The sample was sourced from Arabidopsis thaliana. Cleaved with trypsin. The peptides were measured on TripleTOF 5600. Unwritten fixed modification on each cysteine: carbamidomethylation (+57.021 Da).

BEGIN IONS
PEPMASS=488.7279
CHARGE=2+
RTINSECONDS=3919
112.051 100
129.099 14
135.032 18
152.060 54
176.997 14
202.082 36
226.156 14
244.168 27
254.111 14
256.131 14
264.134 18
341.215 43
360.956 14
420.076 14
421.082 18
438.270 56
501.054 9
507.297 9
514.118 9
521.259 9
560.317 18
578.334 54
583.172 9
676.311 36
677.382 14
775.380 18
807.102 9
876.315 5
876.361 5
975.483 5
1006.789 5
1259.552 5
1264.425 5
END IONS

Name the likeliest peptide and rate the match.
SNVAS[Phospho]PPPK - firm

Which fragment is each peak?
y4 = 438.270, y6-H3PO4 = 578.334, y3 = 341.215, b2 = 202.082, y6 = 676.311, y2 = 244.168, y7 = 775.380, y2-H2O = 226.156, y5-H3PO4 = 507.297

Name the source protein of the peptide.
WPP domain-containing protein 1 (WPP1, Q9FMH6), residues 129 to 137 (not unique: other genes encoding it, 1).

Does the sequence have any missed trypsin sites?
Missed sites: 0.